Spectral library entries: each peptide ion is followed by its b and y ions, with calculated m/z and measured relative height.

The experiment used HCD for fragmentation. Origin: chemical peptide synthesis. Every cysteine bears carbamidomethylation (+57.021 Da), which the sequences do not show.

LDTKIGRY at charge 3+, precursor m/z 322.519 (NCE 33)
<pre>
182.081;0.02 "y1"
229.118;0.02 "b2"
318.695;0.07 "y5²⁺"
338.182;0.02 "y2"
369.219;0.04 "y6²⁺"
395.204;0.49 "y3"
426.732;0.02 "y7²⁺"
458.261;0.01 "b4"
508.288;1.00 "y4"
636.383;0.22 "y5"
</pre>

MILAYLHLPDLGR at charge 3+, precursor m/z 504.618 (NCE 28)
<pre>
175.119;0.02 "y1"
245.132;0.23 "b2"
279.156;0.01 "y5²⁺"
345.224;0.16 "y3"
358.216;0.04 "b3"
404.227;0.13 "y7²⁺"
460.769;0.07 "y8²⁺"
542.301;0.13 "y9²⁺"
557.304;0.39 "y5"
577.819;0.28 "y10²⁺"
634.362;1.00 "y11²⁺"
670.388;0.18 "y6"
690.904;0.19 "y12²⁺"
807.447;0.19 "y7"
920.531;0.04 "y8"
1083.595;0.02 "y9"
</pre>

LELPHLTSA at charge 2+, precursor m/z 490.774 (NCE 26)
<pre>
177.087;0.19 "y2"
243.134;1.00 "b2"
278.135;0.04 "y3"
356.218;0.07 "b3"
369.711;0.05 "y7²⁺"
391.219;0.02 "y4"
402.734;0.02 "b7²⁺"
446.250;0.02 "b8²⁺"
528.278;0.24 "y5"
590.330;0.10 "b5"
625.330;0.64 "y6"
703.414;0.06 "b6"
738.414;0.94 "y7"
804.461;0.09 "b7"
867.457;0.30 "y8"
891.493;0.03 "b8"
</pre>

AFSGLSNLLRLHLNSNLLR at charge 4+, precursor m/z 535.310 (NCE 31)
<pre>
175.119;0.08 "y1"
219.113;0.27 "b2"
288.203;0.02 "y2"
306.145;0.03 "b3"
401.287;0.02 "y3"
415.248;0.01 "y7²⁺"
483.778;0.05 "y8²⁺"
515.330;0.03 "y4"
525.986;0.02 "y13³⁺"
554.997;0.16 "y14³⁺"
592.692;0.14 "y15³⁺"
602.362;0.11 "y5"
611.699;0.27 "y16³⁺"
618.370;0.10 "y10²⁺"
640.709;1.00 "y17³⁺"
674.912;0.23 "y11²⁺"
689.732;0.04 "y18³⁺"
716.405;0.25 "y6"
731.454;0.14 "y12²⁺"
788.476;0.24 "y13²⁺"
829.489;0.17 "y7"
831.992;0.69 "y14²⁺"
888.534;0.05 "y15²⁺"
917.044;0.07 "y16²⁺"
960.560;0.02 "y17²⁺"
966.548;0.03 "y8"
1079.632;0.01 "y9"
</pre>

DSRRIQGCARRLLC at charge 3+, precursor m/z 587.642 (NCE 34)
<pre>
179.048;1.00 "y1"
292.133;0.11 "y2"
359.167;0.06 "b3"
503.258;0.06 "y8²⁺"
561.318;0.11 "y4"
623.829;0.17 "y10²⁺"
701.880;0.11 "y11²⁺"
</pre>